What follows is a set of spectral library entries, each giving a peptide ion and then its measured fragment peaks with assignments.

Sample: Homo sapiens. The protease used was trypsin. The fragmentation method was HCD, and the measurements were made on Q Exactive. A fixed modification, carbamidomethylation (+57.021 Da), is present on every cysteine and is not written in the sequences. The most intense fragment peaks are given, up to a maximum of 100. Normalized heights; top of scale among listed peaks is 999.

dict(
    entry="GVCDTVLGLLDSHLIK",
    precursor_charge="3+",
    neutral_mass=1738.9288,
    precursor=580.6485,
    msms={1207.73: (75, "y11"), 1108.66: (482, "y10"), 995.58: (883, "y9"), 969.48: 67, 964.55: 113, 962.55: 96, 938.56: (121, "y8"), 867.49: 109, 849.48: 350, 825.48: (455, "y7"), 821.48: 120, 779.35: 139, 761.34: 62, 751.36: 74, 738.45: 73, 736.39: 403, 718.39: 64, 712.39: (535, "y6"), 708.40: 136, 708.31: 102, 690.30: 97, 679.37: 187, 658.41: 154, 646.29: 75, 640.33: 67, 625.37: 106, 623.31: 122, 622.32: 84, 614.27: 73, 597.37: (307, "y5"), 595.32: 62, 571.25: 65, 566.37: 59, 566.29: 293, 559.34: 142, 555.34: (70, "y10++ 13C"), 554.83: (65, "y10++"), 545.25: 145, 538.31: 154, 533.20: (74, "b5"), 512.29: 108, 510.34: (109, "y4"), 488.31: 70, 486.25: 73, 482.78: 103, 476.18: 94, 458.17: 254, 453.21: (274, "internal LDSH"), 448.18: 81, 430.17: 122, 425.21: 98, 413.24: (67, "y7++"), 408.19: 71, 380.17: 181, 377.11: (547, "internal CDT"), 373.28: (96, "y3"), 365.22: 85, 359.10: (500, "internal CDT-H2O"), 340.18: 116, 340.12: (177, "internal DSH"), 338.18: (109, "internal SHL"), 322.11: (61, "internal DSH-H2O"), 316.15: (134, "internal DTV"), 298.14: (258, "internal DTV-H2O"), 284.19: (76, "internal LGL"), 276.06: 417, 261.16: 57, 260.20: (97, "y2"), 251.15: 103, 243.13: 93, 235.12: 189, 230.06: 95, 228.13: 57, 227.10: 130, 225.10: 63, 218.15: 72, 217.08: 127, 215.14: 59, 213.16: 78, 201.12: 201, 199.18: 82, 199.11: 115, 199.07: 60, 197.13: 59, 185.16: 74, 185.05: 93, 175.12: 96, 173.13: 220, 171.11: 143, 159.09: 99, 157.10: (164, "b2"), 147.11: (190, "y1"), 143.12: 98, 136.07: 237, 133.04: (311, "imm(C(cam))"), 130.08: (126, "y1-NH3"), 129.10: (999, "a2"), 129.09: 66, 126.37: 63, 120.08: 269}
)
Match confidence: 99%